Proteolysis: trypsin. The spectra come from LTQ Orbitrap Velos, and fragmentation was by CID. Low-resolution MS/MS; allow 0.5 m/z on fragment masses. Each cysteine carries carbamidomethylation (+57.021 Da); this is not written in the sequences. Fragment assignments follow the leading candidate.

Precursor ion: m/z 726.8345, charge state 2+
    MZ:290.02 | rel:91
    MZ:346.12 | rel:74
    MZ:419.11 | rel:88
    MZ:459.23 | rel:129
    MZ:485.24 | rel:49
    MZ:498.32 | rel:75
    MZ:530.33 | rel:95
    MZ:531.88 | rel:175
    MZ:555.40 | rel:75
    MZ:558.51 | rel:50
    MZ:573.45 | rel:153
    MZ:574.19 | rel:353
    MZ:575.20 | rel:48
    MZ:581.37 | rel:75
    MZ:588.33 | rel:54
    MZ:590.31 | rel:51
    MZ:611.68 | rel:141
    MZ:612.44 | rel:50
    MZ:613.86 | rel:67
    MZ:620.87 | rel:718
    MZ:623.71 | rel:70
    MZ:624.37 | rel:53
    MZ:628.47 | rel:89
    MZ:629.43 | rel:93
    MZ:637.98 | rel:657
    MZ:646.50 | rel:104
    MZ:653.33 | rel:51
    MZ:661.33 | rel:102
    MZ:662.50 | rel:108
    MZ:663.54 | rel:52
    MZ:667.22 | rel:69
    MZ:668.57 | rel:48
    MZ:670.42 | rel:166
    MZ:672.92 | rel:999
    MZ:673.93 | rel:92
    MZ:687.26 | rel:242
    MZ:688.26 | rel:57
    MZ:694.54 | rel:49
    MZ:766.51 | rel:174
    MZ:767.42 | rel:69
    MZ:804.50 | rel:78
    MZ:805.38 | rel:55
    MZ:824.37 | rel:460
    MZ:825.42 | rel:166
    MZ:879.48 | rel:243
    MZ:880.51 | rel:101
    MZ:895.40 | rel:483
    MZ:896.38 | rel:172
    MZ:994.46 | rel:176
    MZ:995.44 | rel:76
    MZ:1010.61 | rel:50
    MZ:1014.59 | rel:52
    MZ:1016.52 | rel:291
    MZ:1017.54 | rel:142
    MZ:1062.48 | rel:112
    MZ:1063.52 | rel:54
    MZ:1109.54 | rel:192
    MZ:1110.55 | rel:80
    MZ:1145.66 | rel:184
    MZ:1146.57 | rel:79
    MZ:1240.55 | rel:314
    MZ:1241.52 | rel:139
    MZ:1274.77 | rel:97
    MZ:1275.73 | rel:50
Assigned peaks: 574.19 y4, 687.26 y5 +I, 824.37 y6 +H, 895.40 y7 +A, 994.46 y8 +V, 1109.54 y9 +D, 555.40 y9++, 1240.55 y10 +M, 620.87 y10++, 670.42 y11++ +V, 459.23 b4, 629.43 b6 +VA, 766.51 b7 +H, 879.48 b8 +I, 1016.52 b9 +H, 1145.66 b10 +E, 573.45 b10++, 1274.77 b11 +E, 637.98 b11++, 290.02 y2-H2O, 419.11 y3-H2O, 661.33 y11-H2O++, 530.33 a5, 575.20 y4 13C, 688.26 y5 13C, 767.42 b7 13C, 825.42 y6 13C, 880.51 b8 13C, 896.38 y7 13C, 995.44 y8 13C, 1017.54 b9 13C, 1110.55 y9 13C, 1146.57 b10 13C, 1241.52 y10 13C, 1275.73 b11 13C
Proposed sequence: LVMDVAHIHEEC 99%
Modified residues: only the fixed ones; Mass error: +0.5 ppm; Matched intensity: 69%; Cleavages seen: 11 of 11; Termini: one end was not made by the enzyme